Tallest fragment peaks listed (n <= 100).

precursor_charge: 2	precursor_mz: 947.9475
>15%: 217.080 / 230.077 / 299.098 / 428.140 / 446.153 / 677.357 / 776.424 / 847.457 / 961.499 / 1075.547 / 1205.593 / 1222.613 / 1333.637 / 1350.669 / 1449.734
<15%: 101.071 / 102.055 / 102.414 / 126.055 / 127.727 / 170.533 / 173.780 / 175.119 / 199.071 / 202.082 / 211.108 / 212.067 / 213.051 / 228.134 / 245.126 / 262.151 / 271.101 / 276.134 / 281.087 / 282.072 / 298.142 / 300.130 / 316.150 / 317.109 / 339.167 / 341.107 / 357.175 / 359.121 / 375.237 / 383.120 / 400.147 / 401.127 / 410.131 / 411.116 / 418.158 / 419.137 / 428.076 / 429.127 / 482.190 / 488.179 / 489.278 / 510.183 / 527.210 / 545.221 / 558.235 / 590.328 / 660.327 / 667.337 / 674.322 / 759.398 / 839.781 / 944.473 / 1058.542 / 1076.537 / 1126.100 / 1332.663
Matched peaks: {"1350.669": "y12", "1222.613": "y11", "677.357": "y6", "1075.547": "y10", "428.140": "b4-18", "961.499": "y9", "230.077": "b2", "776.424": "y7", "1333.637": "y12-17", "1449.734": "y13", "299.098": "b3-18", "847.457": "y8", "446.153": "b4", "1205.593": "y11-17", "217.080": "SE internal", "317.109": "b3", "590.328": "y5", "1332.663": "y12-18", "262.151": "y2", "429.127": "b4-17", "175.119": "y1", "199.071": "SE-18 internal", "316.150": "SEV internal", "489.278": "y4", "212.067": "b2-18", "545.221": "b5", "202.082": "a2", "944.473": "y9-17", "228.134": "VQ internal", "527.210": "b5-18", "375.237": "y3", "660.327": "y6-17", "300.130": "NNA internal", "418.158": "a4", "759.398": "y7-17", "276.134": "QF internal", "667.337": "y12-17(2+)", "357.175": "EVQ internal", "213.051": "b2-17", "339.167": "EVQ-18 internal", "245.126": "y2-17", "101.071": "imm. Q", "102.055": "imm. E"}
Candidate: DNSEVQFNNAVSTNLSR [0.99]
Modified residues: none | Formula: C77H123N25O31 | Calculated mass: 1893.8817 Da | Precursor mass error: -0.7 ppm | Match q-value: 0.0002

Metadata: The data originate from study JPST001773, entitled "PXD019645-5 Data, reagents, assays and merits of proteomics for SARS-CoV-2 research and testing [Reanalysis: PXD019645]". The peptides come from proteins digested with trypsin. Mass spectrometer: Orbitrap Fusion Lumos.